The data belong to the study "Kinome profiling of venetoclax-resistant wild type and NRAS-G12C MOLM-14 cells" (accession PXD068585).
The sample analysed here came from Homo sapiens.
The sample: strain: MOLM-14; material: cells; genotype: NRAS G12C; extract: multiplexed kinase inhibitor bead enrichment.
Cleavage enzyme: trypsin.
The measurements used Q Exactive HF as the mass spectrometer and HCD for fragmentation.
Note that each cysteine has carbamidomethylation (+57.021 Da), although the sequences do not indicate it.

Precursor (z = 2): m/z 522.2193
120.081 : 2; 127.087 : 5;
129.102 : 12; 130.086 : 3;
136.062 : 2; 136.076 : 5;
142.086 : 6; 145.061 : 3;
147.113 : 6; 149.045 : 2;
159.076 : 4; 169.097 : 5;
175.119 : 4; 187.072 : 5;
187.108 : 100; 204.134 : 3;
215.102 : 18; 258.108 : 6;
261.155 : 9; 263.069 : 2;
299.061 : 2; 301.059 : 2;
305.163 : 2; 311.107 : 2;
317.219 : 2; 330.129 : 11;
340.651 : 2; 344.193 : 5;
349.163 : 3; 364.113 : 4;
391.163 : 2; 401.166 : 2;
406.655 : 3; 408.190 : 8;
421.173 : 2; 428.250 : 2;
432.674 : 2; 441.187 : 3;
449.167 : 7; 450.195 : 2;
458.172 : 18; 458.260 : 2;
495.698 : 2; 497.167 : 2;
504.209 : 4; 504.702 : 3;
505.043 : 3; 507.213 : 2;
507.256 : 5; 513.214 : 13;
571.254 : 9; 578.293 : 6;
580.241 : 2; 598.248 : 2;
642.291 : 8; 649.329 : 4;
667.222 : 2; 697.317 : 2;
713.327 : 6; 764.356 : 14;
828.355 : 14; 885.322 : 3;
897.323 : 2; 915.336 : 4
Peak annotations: 147.113 is y1 +K | 204.134 is y2 +G | 317.219 is y3 +L | 598.248 is y5 +D[+37.9469]Q | 697.317 is y6 +V | 349.163 is y6 2+ | 450.195 is y8 2+ +SD | 145.061 is b2 +GS | 897.323 is b9 | 129.102 is y1-H2O | 130.086 is y1-NH3 | 187.108 is y2-NH3 | 428.250 is y4-NH3 | 580.241 is y5-H2O | 340.651 is y6-NH3 2+ | 441.187 is y8-H2O 2+ | 513.214 is precursor-H2O 2+
Rank 1: GSSDVDQLGK + a calcium ion in place of two protons (+37.947 Da) (site open)
Confidence: 0.90
Protein: Cyclin-dependent kinase 6 (CDK6, Q00534)
Protein positions: 221-230